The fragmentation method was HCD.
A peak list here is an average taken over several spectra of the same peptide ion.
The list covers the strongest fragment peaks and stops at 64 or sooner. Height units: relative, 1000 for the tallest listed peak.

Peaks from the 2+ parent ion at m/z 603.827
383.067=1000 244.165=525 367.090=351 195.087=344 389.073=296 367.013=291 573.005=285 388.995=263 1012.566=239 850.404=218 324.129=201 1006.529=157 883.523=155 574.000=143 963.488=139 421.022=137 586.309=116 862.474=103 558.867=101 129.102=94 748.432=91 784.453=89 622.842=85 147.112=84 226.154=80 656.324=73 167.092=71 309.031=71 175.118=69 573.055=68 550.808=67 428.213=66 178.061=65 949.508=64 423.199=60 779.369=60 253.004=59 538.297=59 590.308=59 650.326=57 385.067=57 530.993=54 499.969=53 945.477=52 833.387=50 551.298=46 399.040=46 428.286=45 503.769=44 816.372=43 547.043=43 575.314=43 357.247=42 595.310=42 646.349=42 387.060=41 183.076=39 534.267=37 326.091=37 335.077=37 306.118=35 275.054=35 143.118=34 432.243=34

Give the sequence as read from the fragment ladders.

Precursor m/z 603.827 at 2+ works out to 1205.639 Da neutral mass.

y series, read from the C-terminus, beginning at water plus a proton (19.018):
y1 147.112: +128.094 = K
y2 244.165: +97.053 = P
y3 357.247: +113.082 = L/I
y4 428.286: +71.039 = A
y? 784.453: +356.167 = an open gap
y? 883.523: +99.070 = V
y? 1012.566: +129.043 = E
Last y -> MH+ (whole peptide): 194.08 = maybe G + H; order not shown

b ions: N-terminus first, starting mass one proton (1.007):
b2 195.087: +194.080 = maybe G + H; order not shown
b3 324.129: +129.042 = E
b4 423.199: +99.070 = V
b6 650.326: +227.127 = maybe A + R, or L/I + N, or Q + V; order not shown
b7 779.369: +129.043 = E
b8 850.404: +71.035 = A
b9 963.488: +113.084 = L/I
Last b ion to MH+ minus water: 225.15 = maybe K + P; order not shown

The steps fix [194.080]EV[227.127]EALPK, where a mass stands for residues that they leave open. Mass does not tell L from I, so L stands for either.

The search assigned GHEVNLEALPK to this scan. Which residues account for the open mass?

The gap of 194.080 is GH, calculated 194.080.
The gap of 227.127 is NL, calculated 227.127.
Peptide mass: 1205.640 Da (calculated).

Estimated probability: 0.99
Ion assignments: 129.102: y1-H2O | 147.112: y1 | 167.092: a2 | 195.087: b2 | 226.154: y2-H2O | 244.165: y2 | 306.118: b3-H2O | 324.129: b3 | 357.247: y3 | 423.199: b4 | 428.213: int(NLEA) | 428.286: y4 | 575.314: y10++ | 595.310: prec-NH3++ | 650.326: b6 | 779.369: b7 | 784.453: y7 | 833.387: b8-NH3 | 850.404: b8 | 883.523: y8 | 945.477: b9-H2O | 963.488: b9 | 1012.566: y9